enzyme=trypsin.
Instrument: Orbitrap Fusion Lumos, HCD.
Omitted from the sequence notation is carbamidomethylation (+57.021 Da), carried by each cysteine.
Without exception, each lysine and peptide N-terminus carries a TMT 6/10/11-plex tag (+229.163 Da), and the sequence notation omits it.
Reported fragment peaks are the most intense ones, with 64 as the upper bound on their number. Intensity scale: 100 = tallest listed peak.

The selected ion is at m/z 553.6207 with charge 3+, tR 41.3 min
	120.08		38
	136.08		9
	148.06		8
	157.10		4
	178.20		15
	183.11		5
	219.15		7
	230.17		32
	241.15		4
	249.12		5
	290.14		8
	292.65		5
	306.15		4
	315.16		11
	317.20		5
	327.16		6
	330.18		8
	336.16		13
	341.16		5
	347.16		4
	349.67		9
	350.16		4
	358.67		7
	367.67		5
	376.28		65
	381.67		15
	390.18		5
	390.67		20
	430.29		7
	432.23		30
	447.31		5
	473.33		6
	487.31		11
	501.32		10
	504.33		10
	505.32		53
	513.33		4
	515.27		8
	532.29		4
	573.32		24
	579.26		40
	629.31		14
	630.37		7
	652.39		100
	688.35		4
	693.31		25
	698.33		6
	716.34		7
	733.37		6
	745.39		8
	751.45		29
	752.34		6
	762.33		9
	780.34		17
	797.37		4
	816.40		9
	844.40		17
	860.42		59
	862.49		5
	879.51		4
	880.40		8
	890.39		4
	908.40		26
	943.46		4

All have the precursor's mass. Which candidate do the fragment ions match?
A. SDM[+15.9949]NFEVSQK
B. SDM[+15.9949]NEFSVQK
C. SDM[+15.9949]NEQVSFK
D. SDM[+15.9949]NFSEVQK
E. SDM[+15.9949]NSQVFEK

Option E. Matches among the b and y ions: 6 for A, 6 for B, 5 for C, 6 for D and 11 for E.

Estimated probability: 99%
Assignments: [(376.28, "y1"), (505.32, "y2"), (652.39, "y3"), (751.45, "y4"), (879.51, "y5"), (317.20, "b1"), (432.23, "b2"), (579.26, "b3"), (693.31, "b4"), (780.34, "b5"), (908.40, "b6"), (487.31, "y2-18"), (862.49, "y5-17"), (515.27, "b3-64"), (629.31, "b4-64"), (716.34, "b5-64"), (762.33, "b5-18"), (844.40, "b6-64"), (890.39, "b6-18"), (943.46, "b7-64"), (752.34, "a5"), (880.40, "a6"), (120.08, "Imm-F"), (230.17, "whole tag")]